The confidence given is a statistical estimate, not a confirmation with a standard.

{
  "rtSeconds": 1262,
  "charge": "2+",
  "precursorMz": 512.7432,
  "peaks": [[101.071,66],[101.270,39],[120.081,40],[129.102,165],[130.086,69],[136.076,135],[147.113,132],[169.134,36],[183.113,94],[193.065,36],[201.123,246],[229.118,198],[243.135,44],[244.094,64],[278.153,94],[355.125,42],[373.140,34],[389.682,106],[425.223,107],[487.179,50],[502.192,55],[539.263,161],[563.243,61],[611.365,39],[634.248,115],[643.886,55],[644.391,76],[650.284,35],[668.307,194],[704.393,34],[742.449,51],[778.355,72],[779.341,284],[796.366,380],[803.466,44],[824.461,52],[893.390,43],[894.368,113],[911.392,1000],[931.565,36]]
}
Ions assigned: 147.113 (y1 +K), 278.153 (y2 +M), 425.223 (y3 +F), 539.263 (y4 +N), 668.307 (y5 +E), 796.366 (y6 +Q), 911.392 (y7 +D), 229.118 (b2 +ID), 129.102 (y1-H2O), 130.086 (y1-NH3), 778.355 (y6-H2O), 779.341 (y6-NH3), 389.682 (y6-H2O²⁺), 893.390 (y7-H2O), 894.368 (y7-NH3), 201.123 (a2), 244.094 (DQ internal), 487.179 (DQEN internal), 101.071 (immonium Q), 120.081 (immonium F)
Top candidate: IDQENFMK (confidence 99%)
Mods: none | Elemental formula: C44H69N11O15S | Theoretical neutral mass: 1023.4695 Da | Explained intensity: 76% | Bonds covered: 7 of 7 | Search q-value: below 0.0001 | Protein: TonB-dependent receptor plug (Celly_0671, F0RBA3) | Protein positions: 652-659 | Taxon: Cellulophaga lytica

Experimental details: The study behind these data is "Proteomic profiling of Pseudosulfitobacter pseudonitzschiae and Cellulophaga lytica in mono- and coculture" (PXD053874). Species in the dataset: Cellulophaga lytica and Pseudosulfitobacter pseudonitzschiae. Digestion of the proteins employed trypsin. Instrument used: Orbitrap Exploris 480. Fragmentation used: HCD.